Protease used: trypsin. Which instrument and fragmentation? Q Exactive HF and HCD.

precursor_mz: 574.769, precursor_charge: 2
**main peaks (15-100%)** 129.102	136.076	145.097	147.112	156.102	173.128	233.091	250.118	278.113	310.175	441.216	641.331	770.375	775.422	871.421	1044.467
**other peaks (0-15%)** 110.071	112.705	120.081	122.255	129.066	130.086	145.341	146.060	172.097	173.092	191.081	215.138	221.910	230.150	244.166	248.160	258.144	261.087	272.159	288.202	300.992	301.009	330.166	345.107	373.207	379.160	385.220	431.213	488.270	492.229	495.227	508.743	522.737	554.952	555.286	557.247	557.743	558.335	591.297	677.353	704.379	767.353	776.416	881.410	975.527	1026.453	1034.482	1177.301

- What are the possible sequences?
  NYTEK[Lactyl]MYK [strong]

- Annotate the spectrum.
  147.112 (y1) | 310.175 (y2) | 441.216 (y3) | 641.331 (y4) | 770.375 (y5) | 871.421 (y6) | 1034.482 (y7) | 278.113 (b2) | 379.160 (b3) | 129.102 (y1-H2O) | 130.086 (y1-NH3) | 508.743 (y7-H2O²⁺) | 261.087 (b2-NH3) | 250.118 (a2) | 330.166 (int. EK[Lactyl]) | 431.213 (int. TEK[Lactyl]) | 495.227 (int. K[Lactyl]MY) | 136.076 (imm Y)

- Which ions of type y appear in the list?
  y1, y2, y3, y4, y5, y6 and y7.